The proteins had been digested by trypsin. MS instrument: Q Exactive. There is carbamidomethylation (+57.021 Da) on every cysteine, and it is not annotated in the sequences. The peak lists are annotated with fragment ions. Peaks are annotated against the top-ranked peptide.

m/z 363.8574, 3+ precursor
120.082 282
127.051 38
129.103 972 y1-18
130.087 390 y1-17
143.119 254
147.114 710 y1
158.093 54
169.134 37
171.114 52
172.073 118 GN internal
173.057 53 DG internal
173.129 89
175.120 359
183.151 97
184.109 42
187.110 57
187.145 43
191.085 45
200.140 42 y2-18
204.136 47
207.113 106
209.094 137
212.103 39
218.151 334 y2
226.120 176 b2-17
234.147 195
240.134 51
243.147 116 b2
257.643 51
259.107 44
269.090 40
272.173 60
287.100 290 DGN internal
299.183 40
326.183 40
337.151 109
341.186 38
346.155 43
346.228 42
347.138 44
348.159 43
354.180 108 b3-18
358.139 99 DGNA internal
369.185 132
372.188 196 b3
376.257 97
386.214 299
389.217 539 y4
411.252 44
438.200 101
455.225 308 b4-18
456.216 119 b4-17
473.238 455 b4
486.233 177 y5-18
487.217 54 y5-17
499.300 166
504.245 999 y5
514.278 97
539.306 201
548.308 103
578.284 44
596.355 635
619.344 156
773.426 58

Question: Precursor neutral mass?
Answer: 1088.550 Da, which is the difference m/z − 1.00728 multiplied by 3.

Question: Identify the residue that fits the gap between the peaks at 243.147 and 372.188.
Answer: It works out to 129.041, which fits glutamate (E) (residue mass 129.043).

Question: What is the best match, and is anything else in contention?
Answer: NKETLDGNAK
Reliability: confident

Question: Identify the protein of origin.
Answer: Probable phosphoglucomutase, cytoplasmic 2 (At1g70730, Q9SGC1), residues 418 to 427 (other genes whose proteins hold it: 3).

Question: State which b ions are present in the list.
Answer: b2, b3 and b4.

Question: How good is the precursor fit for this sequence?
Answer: From the calculated m/z, 363.8560, an error of +3.8 ppm follows.